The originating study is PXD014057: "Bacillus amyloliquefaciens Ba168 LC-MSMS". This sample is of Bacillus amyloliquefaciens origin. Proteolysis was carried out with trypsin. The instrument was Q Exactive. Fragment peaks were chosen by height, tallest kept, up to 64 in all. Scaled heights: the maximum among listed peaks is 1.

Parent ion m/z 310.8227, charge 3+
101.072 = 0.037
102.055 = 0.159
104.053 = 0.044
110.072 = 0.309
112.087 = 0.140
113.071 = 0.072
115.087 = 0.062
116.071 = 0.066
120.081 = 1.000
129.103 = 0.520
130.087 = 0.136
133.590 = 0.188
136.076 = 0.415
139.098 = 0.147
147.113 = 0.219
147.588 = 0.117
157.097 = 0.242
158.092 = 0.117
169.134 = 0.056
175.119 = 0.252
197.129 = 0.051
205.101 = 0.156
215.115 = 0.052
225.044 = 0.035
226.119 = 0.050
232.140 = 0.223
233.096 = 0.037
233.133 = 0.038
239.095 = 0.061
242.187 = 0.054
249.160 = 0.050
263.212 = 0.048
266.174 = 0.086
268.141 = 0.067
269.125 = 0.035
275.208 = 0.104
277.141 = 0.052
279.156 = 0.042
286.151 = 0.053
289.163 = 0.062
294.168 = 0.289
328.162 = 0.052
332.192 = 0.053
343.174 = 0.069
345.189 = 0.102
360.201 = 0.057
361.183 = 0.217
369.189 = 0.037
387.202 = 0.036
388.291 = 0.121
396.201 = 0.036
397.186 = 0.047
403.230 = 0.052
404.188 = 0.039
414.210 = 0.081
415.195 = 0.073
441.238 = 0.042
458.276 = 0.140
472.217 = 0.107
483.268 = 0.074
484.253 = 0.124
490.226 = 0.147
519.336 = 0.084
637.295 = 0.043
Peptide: RHFEEGR
Posterior probability: 99%
Modifications: none
Formula: C39H59N15O12
Theoretical neutral mass: 929.4468 Da
Error: -0.5 ppm
Cleavages seen: 5 of 6
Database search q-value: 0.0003
From protein: UDP-N-acetylmuramoyl-tripeptide--D-alanyl-D-alanine ligase (murF, A0AAP4DJD7)
Measured neutral mass: 929.446 Da
Order taken from the database: R1-H2
Labelled peaks:
102.055	Imm-E
110.072	Imm-H
112.087	Imm-R-NH3
120.081	Imm-F
147.588	b2^2
158.092	y1-NH3
175.119	y1
215.115	y2-NH3
232.140	y2
266.174	a2
277.141	b2-NH3
294.168	b2
343.174	y3-H2O
361.183	y3
441.238	b3
472.217	y4-H2O
490.226	y4
637.295	y5